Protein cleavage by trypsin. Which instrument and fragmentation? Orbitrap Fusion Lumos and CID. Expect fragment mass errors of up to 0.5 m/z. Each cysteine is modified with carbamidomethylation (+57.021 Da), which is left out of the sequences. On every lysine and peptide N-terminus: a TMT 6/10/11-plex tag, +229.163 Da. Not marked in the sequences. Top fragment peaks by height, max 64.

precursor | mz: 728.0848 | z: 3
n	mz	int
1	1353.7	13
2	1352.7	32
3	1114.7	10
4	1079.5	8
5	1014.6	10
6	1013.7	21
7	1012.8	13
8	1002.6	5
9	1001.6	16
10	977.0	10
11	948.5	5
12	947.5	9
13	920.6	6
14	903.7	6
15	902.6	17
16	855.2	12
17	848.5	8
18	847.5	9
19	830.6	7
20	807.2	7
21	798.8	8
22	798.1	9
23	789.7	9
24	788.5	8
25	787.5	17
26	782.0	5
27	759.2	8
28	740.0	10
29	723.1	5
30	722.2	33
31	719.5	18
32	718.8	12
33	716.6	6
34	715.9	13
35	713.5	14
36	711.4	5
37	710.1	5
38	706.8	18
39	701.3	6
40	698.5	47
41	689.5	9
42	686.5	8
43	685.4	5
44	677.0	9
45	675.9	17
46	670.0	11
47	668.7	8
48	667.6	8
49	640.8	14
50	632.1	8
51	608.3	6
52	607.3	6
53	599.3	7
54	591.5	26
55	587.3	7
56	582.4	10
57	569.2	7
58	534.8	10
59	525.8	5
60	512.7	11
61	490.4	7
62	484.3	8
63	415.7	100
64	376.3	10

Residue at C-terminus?
Arginine (R).

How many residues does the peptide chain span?
Residues: 15.

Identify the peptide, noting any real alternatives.
KQDHTIVDTVLMAPR (near certain)

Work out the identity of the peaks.
415.7 (b3(2+)); 534.8 (b5(2+)); 591.5 (b6(2+)); 608.3 (y11(2+)); 640.8 (b7(2+)); 686.5 (y6); 689.5 (b8-H2O(2+)); 698.5 (b8(2+)); 722.2 (p-H2O(3+)); 740.0 (b9-H2O(2+)); 787.5 (y7); 788.5 (y7+i); 789.7 (b10-H2O(2+) or y14-H2O(2+)); 830.6 (b3); 855.2 (b11(2+)); 902.6 (y8); 903.7 (y8+i); 920.6 (b12(2+)); 1001.6 (y9); 1002.6 (y9+i); 1114.7 (y10); 1352.7 (y12); 1353.7 (y12+i)

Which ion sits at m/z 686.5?
The peak at m/z 686.5 is the ion y6, which here means the last 6 residues (VLMAPR), charge 1+.

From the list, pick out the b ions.
b3, b5, b6, b7, b8, b11 and b12.

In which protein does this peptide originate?
Integrin beta-4 (ITGB4, P16144), residues 878 to 892.

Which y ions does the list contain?
y6, y7, y8, y9, y10, y11 and y12.